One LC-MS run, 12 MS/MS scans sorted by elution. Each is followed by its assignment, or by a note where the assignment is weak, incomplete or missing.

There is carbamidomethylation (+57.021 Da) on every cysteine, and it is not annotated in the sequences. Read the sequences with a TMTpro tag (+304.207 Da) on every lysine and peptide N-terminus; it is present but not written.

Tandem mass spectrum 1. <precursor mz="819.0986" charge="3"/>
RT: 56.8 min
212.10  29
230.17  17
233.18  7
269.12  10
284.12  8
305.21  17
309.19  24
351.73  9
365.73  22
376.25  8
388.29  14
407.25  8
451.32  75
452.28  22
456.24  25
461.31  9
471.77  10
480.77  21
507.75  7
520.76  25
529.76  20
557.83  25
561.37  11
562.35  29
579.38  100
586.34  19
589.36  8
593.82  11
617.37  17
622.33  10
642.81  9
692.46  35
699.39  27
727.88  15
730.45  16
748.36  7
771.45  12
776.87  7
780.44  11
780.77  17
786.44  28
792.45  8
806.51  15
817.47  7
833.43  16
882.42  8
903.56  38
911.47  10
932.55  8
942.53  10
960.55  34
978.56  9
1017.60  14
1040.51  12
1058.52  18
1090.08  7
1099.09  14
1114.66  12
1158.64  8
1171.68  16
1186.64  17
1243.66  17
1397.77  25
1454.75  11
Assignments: 212.10 = int(PN), 269.12 = int(GPN), 284.12 = int(PEG), 305.21 = intact tag, 309.19 = b3-H3PO4++, 365.73 = b4-H3PO4++, 451.32 = y1+, 452.28 = y5++, 456.24 = b5-H2O++, 461.31 = b1+, 480.77 = b6-H3PO4++, 520.76 = b6-H2O++, 529.76 = b6++, 557.83 = y8++, 561.37 = y2-H2O+, 562.35 = y2-NH3+, 579.38 = y2+, 586.34 = y9++, 593.82 = b8-H3PO4++, 617.37 = b3-H3PO4+, 622.33 = b9-H3PO4++, 642.81 = b8++, 692.46 = y3+, 699.39 = y11++, 727.88 = b12-H3PO4++, 730.45 = b4-H3PO4+, 748.36 = b11++, 776.87 = b12++, 786.44 = precursor-H3PO4+++, 806.51 = y4+, 833.43 = b14-H3PO4++, 882.42 = b14++, 903.56 = y5+, 911.47 = b5-H2O+, 960.55 = b6-H3PO4+, 1017.60 = y7+, 1040.51 = b6-H2O+, 1058.52 = b6+, 1114.66 = y8+, 1171.68 = y9+, 1186.64 = b8-H3PO4+, 1243.66 = b9-H3PO4+, 1397.77 = y11+, 1454.75 = b12-H3PO4+
Putative IDs:
1) RSS(ph)ITEPEGPGGPNIQK (confidence 0.70)
2) RS(ph)SITEPEGPGGPNIQK (confidence 0.30)
The fragments leave the site open.
Protein match: Apoptosis-stimulating of p53 protein 1 (Ppp1r13b, Q62415); Observed mass: 2454.274 Da

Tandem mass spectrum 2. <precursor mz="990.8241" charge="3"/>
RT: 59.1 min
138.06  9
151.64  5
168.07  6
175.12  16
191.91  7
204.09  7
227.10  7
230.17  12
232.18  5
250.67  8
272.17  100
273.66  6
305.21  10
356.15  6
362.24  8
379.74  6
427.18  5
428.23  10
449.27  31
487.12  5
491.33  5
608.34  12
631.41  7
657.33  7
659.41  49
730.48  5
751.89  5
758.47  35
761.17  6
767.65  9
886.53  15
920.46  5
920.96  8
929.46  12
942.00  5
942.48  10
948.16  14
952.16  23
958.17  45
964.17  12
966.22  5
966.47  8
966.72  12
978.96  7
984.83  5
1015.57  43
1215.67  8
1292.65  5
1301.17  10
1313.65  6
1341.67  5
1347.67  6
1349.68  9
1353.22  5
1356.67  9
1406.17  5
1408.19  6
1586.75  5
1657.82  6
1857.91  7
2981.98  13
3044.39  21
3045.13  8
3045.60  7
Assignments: 175.12 = y1+, 227.10 = int(EP), 272.17 = y2+, 305.21 = intact tag, 356.15 = int(EPE), 362.24 = b1+, 427.18 = int(PEEA), 428.23 = y4-H3PO4+, 449.27 = b2+, 608.34 = y8-H3PO4++, 631.41 = a4+, 657.33 = y8++, 659.41 = b4+, 730.48 = a5+, 751.89 = y11-H3PO4++, 758.47 = b5+, 886.53 = b6+, 929.46 = y14-H3PO4++, 958.17 = precursor-H3PO4+++, 984.83 = precursor-H2O+++, 1015.57 = b7+, 1215.67 = y8-H3PO4+, 1301.17 = b19-H3PO4++, 1313.65 = y8+, 1349.68 = b20-H3PO4++, 1657.82 = b13+, 1857.91 = y14-H3PO4+
Putative IDs:
1) GSPIVQEPEEASEPKEESS(ph)PR (confidence 0.90)
2) GSPIVQEPEEASEPKEES(ph)SPR (confidence 0.05)
The fragments leave the site open.
Mods: phosphorylation on S19; Calculated mass: 2969.4516 Da; Protein match: Ankyrin-2 (Ank2, Q8C8R3); Observed mass: 2969.450 Da

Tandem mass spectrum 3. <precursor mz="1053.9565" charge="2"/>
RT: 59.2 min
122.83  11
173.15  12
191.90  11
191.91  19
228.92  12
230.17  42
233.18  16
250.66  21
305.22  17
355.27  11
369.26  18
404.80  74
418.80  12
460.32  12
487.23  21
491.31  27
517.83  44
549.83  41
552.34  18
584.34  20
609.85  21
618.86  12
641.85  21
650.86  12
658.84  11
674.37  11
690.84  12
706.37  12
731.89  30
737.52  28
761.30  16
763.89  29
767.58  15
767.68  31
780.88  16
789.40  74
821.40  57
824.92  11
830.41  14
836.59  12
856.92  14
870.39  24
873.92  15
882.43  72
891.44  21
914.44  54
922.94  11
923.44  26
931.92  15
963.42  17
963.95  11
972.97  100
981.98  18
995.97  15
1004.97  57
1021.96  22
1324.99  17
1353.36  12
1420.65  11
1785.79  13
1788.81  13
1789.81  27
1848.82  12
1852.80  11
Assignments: 305.22 = intact tag, 641.85 = b6-H3PO4++, 690.84 = b6++, 706.37 = b7-H3PO4++, 737.52 = b1+, 763.89 = b8-H3PO4++, 821.40 = b9-H3PO4++, 836.59 = b2+, 856.92 = b10-H3PO4++, 870.39 = b9++, 914.44 = b11-H3PO4++, 963.42 = b11++, 1004.97 = precursor-H3PO4++, 1021.96 = precursor-CH4SO++
Putative IDs:
1) KVM(ox)DS(ph)DEDDADY (confidence 0.99)
Mods: oxidation on M3 and phosphorylation on S5; Calculated mass: 2105.8997 Da; Protein match: Programmed cell death protein 5 (Pdcd5, P56812); Observed mass: 2105.898 Da

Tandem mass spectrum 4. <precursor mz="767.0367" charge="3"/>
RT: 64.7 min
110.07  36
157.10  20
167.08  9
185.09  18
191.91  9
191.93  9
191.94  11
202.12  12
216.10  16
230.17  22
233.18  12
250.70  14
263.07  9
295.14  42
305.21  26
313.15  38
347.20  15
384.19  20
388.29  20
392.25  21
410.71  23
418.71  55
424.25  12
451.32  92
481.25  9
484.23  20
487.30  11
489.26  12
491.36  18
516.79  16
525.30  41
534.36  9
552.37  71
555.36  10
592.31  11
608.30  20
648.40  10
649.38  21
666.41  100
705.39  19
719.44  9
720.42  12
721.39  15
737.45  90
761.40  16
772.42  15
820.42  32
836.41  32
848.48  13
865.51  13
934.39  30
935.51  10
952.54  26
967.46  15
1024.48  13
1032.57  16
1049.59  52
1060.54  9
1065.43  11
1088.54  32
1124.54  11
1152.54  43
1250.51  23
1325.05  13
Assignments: 157.10 = int(PS-CO), 167.08 = int(PS-H2O), 185.09 = int(PS), 216.10 = int(SQ), 295.14 = int(QPS-H2O), 305.21 = intact tag, 313.15 = int(QPS), 384.19 = int(PSQA), 392.25 = b1+, 424.25 = y5-H2O++, 451.32 = y1+, 516.79 = y7-NH3++, 525.30 = y7++, 534.36 = y2-H2O+, 552.37 = y2+, 608.30 = b3-H3PO4+, 648.40 = y3-H2O+, 649.38 = y3-NH3+, 666.41 = y3+, 719.44 = y4-H2O+, 720.42 = y4-NH3+, 721.39 = b4-H3PO4+, 737.45 = y4+, 836.41 = b5-H3PO4+, 848.48 = y5-NH3+, 865.51 = y5+, 934.39 = b5+, 935.51 = y6-NH3+, 952.54 = y6+, 967.46 = b6-H3PO4+, 1024.48 = b7-H3PO4+, 1032.57 = y7-NH3+, 1049.59 = y7+, 1065.43 = b6+, 1152.54 = b8-H3PO4+, 1250.51 = b8+
Putative IDs:
1) SM(ox)S(ph)LDMGQPSQANTK (confidence 0.90)
2) S(ph)M(ox)SLDMGQPSQANTK (confidence 0.05)
The fragments leave the site open.
Mods: oxidation on M2 and phosphorylation on S3; Calculated mass: 2298.0882 Da; Protein match: Neurofibromin (Nf1, Q04690); Observed mass: 2298.088 Da

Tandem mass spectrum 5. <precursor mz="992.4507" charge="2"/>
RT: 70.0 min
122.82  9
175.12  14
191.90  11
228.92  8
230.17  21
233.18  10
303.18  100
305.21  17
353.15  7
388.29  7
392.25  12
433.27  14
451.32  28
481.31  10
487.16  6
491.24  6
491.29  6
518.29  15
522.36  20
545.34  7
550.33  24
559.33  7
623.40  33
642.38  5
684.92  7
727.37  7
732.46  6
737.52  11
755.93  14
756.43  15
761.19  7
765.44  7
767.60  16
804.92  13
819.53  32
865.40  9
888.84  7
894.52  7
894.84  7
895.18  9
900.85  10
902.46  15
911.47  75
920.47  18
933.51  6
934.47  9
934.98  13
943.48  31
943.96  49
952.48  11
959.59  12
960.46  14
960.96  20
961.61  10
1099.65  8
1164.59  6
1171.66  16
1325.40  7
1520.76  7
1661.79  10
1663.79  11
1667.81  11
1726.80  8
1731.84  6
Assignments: 175.12 = y1+, 303.18 = y2+, 305.21 = intact tag, 392.25 = b1+, 518.29 = b3-H3PO4+, 865.40 = y8+, 960.46 = precursor-CH4SO++, 960.96 = precursor-CH4SO++ M+1, 1164.59 = y11+
Putative IDs:
1) SGS(ph)GM(ox)SVISSSSVDQR (confidence 0.85)
Mods: phosphorylation on S3 and oxidation on M5; Calculated mass: 1982.8941 Da; Protein match: Intersectin-1 (Itsn1, Q9Z0R4); Observed mass: 1982.887 Da

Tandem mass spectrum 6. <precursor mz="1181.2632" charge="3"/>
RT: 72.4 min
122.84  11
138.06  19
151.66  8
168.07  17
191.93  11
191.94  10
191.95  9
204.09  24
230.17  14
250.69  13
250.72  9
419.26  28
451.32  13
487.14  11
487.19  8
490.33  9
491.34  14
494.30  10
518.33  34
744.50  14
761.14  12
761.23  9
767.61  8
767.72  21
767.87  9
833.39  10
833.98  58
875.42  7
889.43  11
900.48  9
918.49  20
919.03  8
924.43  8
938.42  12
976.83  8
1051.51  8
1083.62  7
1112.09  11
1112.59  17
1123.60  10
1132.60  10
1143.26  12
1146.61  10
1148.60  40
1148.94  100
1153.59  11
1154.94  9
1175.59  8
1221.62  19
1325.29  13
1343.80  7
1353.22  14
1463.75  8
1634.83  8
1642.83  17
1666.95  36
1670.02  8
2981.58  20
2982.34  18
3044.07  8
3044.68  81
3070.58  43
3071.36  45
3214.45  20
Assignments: 419.26 = b1+, 451.32 = y1+, 490.33 = a2+, 494.30 = y6++, 518.33 = b2+, 833.98 = y13++, 889.43 = b14-H3PO4++, 900.48 = b6-H2O+, 918.49 = b6+, 919.03 = y15++, 938.42 = b14++, 1112.09 = y18++, 1112.59 = y18++ M+1, 1146.61 = y19-H3PO4++, 1148.60 = precursor-H3PO4+++, 1148.94 = precursor-H3PO4+++ M+1, 1175.59 = precursor-NH3+++, 1221.62 = b9-H3PO4+, 1343.80 = y10+, 1463.75 = y25-H3PO4++, 1666.95 = y13+
Putative IDs:
1) NVPESSPHS(ph)PCEGLPPEAALTPRPEGK (confidence 0.90)
Mods: phosphorylation on S9; Calculated mass: 3540.7569 Da; Protein match: Zinc finger SWIM domain-containing protein 8 (Zswim8, Q3UHH1); Observed mass: 3540.768 Da

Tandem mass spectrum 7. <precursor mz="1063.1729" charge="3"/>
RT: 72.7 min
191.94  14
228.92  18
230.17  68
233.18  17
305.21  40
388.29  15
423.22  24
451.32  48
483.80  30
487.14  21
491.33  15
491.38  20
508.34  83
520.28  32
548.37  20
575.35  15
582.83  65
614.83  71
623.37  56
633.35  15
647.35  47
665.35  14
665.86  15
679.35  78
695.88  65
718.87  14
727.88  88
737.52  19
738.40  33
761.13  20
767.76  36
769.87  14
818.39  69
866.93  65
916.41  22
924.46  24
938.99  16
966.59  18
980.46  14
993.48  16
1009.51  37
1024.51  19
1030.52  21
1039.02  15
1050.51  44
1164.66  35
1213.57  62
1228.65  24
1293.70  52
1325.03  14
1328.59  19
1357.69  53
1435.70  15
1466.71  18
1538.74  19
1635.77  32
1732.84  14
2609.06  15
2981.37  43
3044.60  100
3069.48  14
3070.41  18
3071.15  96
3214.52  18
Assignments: 305.21 = intact tag, 423.22 = int(PPLD), 451.32 = y1+, 483.80 = b3++, 508.34 = y2+, 520.28 = int(PPPLD), 614.83 = b5++, 623.37 = y3+, 679.35 = b6++, 718.87 = b7-H2O++, 727.88 = b7++, 737.52 = b1+, 738.40 = y4+, 769.87 = y12-H3PO4++, 818.39 = y13-H3PO4++, 866.93 = y14-H3PO4++, 924.46 = y6+, 938.99 = b11++, 966.59 = b3+, 993.48 = y7-H3PO4+, 1030.52 = precursor-H3PO4+++, 1050.51 = y8-H3PO4+, 1213.57 = y9-H3PO4+, 1228.65 = b5+, 1293.70 = b6-CH4SO+, 1328.59 = y10-H3PO4+, 1357.69 = b6+, 1538.74 = y12-H3PO4+, 1635.77 = y13-H3PO4+, 1732.84 = y14-H3PO4+
Putative IDs:
1) KNDM(ox)DEPPPLDYGS(ph)GEDDGK (confidence 0.99)
Mods: oxidation on M4 and phosphorylation on S14; Calculated mass: 3186.4886 Da; Protein match: Chromodomain helicase DNA binding protein 3 (Chd3, B1AR17); Observed mass: 3186.497 Da

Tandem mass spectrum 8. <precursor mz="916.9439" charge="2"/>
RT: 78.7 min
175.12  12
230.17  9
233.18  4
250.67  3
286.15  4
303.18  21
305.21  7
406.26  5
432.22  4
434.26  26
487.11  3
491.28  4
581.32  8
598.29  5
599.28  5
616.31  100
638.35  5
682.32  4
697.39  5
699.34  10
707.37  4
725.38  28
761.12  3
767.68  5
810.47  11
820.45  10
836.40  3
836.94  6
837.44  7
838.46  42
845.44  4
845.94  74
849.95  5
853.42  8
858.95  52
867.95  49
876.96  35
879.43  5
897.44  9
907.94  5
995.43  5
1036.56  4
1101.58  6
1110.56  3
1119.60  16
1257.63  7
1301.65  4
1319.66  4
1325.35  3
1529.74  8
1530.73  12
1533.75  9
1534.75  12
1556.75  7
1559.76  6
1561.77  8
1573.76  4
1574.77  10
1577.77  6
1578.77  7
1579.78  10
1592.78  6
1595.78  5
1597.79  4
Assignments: 175.12 = y1+, 286.15 = y2-NH3+, 303.18 = y2+, 305.21 = intact tag, 406.26 = a1+, 432.22 = y3+, 434.26 = b1+, 581.32 = b2+, 598.29 = y5-H2O+, 599.28 = y5-NH3+, 616.31 = y5+, 638.35 = b3+, 697.39 = a4+, 699.34 = y6-H3PO4+, 707.37 = b4-H2O+, 725.38 = b4+, 810.47 = a5+, 820.45 = b5-H2O+, 838.46 = b5+, 867.95 = precursor-H3PO4++, 897.44 = y8-H3PO4+, 907.94 = precursor-H2O++, 995.43 = y8+, 1036.56 = b7+, 1119.60 = b8-H3PO4+, 1301.65 = y12-H3PO4+
Putative IDs:
1) EFGSLPTT(ph)PSEQR (confidence 0.99)
Mods: phosphorylation on T8; Calculated mass: 1831.8678 Da; Protein match: Syntaxin-7 (Stx7, O70439); Observed mass: 1831.873 Da

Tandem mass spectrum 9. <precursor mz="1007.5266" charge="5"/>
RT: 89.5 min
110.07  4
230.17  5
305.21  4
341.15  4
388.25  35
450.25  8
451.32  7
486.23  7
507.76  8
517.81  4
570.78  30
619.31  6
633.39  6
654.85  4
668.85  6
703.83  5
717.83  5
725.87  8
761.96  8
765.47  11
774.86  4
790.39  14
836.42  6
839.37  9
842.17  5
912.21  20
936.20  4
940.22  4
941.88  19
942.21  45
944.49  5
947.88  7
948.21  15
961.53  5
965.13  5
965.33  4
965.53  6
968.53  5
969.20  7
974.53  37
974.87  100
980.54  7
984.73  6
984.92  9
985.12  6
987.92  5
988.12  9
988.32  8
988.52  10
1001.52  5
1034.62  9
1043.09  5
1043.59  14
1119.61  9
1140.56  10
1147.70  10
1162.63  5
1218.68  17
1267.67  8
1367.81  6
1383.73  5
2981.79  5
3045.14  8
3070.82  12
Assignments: 110.07 = Imm-H, 305.21 = intact tag, 341.15 = int(NEP), 450.25 = b5++, 451.32 = y1+, 507.76 = b6++, 570.78 = b8-H3PO4++, 619.31 = b9-H3PO4++, 633.39 = b3+, 668.85 = b10-H3PO4++, 717.83 = b10++, 725.87 = b11-H3PO4++, 761.96 = y8++, 765.47 = y12+++, 774.86 = b11++, 790.39 = b12-H3PO4++, 839.37 = b12++, 842.17 = y14+++, 912.21 = y16+++, 987.92 = precursor-H3PO4^5, 988.12 = precursor-H3PO4^5 M+1, 988.32 = precursor-H3PO4^5 M+2, 988.52 = precursor-H3PO4^5 M+3, 1119.61 = y21+++, 1140.56 = b8-H3PO4+, 1147.70 = y12++, 1162.63 = y22+++, 1367.81 = y16++
Putative IDs:
1) ITNHEDGS(ph)PVNEPNETT(ph)PLTEPEKLPLKEENGK (confidence 0.70)
2) ITNHEDGS(ph)PVNEPNET(ph)TPLTEPEKLPLKEENGK (confidence 0.15)
The fragments leave the site open.
Protein match: Neural cell adhesion molecule 2 (Ncam2, O35136); Observed mass: 5032.597 Da

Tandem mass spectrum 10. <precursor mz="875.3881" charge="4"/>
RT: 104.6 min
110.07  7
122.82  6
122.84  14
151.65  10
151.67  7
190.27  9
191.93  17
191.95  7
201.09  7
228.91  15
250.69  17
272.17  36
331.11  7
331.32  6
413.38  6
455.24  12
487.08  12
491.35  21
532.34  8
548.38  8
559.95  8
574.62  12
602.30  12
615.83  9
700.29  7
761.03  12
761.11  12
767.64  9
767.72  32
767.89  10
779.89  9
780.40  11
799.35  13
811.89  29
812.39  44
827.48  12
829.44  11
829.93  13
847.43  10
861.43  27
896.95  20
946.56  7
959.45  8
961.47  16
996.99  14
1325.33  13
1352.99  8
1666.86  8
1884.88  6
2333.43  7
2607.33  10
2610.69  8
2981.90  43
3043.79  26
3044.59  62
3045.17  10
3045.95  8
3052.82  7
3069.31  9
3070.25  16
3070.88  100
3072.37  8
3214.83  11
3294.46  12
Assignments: 110.07 = Imm-H, 272.17 = y2+, 455.24 = y4-H3PO4+, 532.34 = b2+, 602.30 = y5-H3PO4+, 615.83 = b8++, 700.29 = y5+, 799.35 = y6+, 811.89 = b11++, 812.39 = b11++ M+1, 861.43 = b12++, 896.95 = b13++, 946.56 = b6+, 959.45 = y8-H3PO4+, 961.47 = b14++, 996.99 = b15++
Putative IDs:
1) NIIEATHM(ox)YDNVAEACSTTEEVFNS(ph)PR (confidence 0.99)
Mods: oxidation on M8 and phosphorylation on S25; Calculated mass: 3497.5441 Da; Protein match: Rho GTPase-activating protein 35 (Arhgap35, Q91YM2); Observed mass: 3497.523 Da

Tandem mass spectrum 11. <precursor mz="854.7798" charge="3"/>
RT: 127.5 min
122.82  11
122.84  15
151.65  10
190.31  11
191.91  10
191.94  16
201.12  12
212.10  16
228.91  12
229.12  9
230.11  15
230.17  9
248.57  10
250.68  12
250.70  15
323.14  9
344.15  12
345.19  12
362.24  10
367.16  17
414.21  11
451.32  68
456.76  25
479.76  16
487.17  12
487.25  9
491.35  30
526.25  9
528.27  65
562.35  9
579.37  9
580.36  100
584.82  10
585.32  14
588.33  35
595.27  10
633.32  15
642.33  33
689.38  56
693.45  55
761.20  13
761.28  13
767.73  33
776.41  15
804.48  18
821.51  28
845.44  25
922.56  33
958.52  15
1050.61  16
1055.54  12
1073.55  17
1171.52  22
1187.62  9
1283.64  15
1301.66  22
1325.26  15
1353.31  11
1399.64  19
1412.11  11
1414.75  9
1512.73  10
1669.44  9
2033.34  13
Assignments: 201.12 = int(LD-CO), 212.10 = int(QT-H2O), 229.12 = int(LD), 230.11 = int(QT), 344.15 = int(DLD), 362.24 = b1+, 451.32 = y1+, 562.35 = y2-H2O+, 580.36 = y2+, 588.33 = b3+, 689.38 = b4+, 693.45 = y3+, 776.41 = b5+, 804.48 = y4-NH3+, 821.51 = y4+, 845.44 = b6-H3PO4+, 922.56 = y5+, 958.52 = b7-H3PO4+, 1050.61 = y6+, 1073.55 = b8-H3PO4+, 1171.52 = b8+, 1301.66 = b10-H3PO4+, 1399.64 = b10+, 1414.75 = b11-H3PO4+, 1512.73 = b11+
Putative IDs:
1) GPETSS(ph)LDLDIQTQLEK (confidence 0.98)
Mods: phosphorylation on S6; Calculated mass: 2561.3123 Da; Protein match: PEX5-related protein (Pex5l, Q8C437); Observed mass: 2561.318 Da

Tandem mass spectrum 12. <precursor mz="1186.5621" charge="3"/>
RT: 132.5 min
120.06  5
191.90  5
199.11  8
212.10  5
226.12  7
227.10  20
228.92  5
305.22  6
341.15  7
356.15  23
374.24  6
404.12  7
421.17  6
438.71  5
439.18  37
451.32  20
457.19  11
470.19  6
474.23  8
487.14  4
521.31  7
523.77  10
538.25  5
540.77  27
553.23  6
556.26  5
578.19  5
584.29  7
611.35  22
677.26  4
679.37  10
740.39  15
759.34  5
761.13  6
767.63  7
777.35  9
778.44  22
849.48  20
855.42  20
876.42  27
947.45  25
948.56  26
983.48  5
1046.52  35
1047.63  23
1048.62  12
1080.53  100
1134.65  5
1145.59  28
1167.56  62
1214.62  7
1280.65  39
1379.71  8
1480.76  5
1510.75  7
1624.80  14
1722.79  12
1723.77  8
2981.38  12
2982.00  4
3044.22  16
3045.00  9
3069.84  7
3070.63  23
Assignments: 199.11 = int(PE-CO), 212.10 = int(NP), 226.12 = int(PQ), 227.10 = int(PE), 305.22 = intact tag, 341.15 = int(ENP), 356.15 = int(PEE), 404.12 = int(CEN), 451.32 = y1+, 457.19 = int(PEET), 470.19 = int(ENPE), 521.31 = b2-H3PO4+, 540.77 = y6++, 556.26 = int(PEETV), 584.29 = y7++, 611.35 = y2+, 679.37 = b4-H3PO4+, 740.39 = y3+, 759.34 = b4-H2O+, 777.35 = b4+, 778.44 = b5-H3PO4+, 849.48 = b6-H3PO4+, 855.42 = y4+, 876.42 = b5+, 947.45 = b6+, 948.56 = b7-H3PO4+, 983.48 = y5+, 1046.52 = b7+, 1080.53 = y6+, 1134.65 = b9-H3PO4+, 1145.59 = b8+, 1167.56 = y7+, 1214.62 = b9-H2O+, 1280.65 = y8+, 1379.71 = y9+, 1480.76 = y10+, 1510.75 = b12-H3PO4+, 1624.80 = b13-H3PO4+
Putative IDs:
1) S(ph)FSAVAVVSSCENPEETVLSPQDECK (confidence 0.95)
Mods: phosphorylation on S1; Calculated mass: 3556.6600 Da; Protein match: Inward rectifier potassium channel 16 (Kcnj16, Q9Z307); Observed mass: 3556.664 Da

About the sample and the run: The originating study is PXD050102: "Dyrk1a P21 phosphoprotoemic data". Derived from Mus musculus. The proteins had been digested by trypsin. The instrument was Orbitrap Fusion, and the fragmentation method was HCD.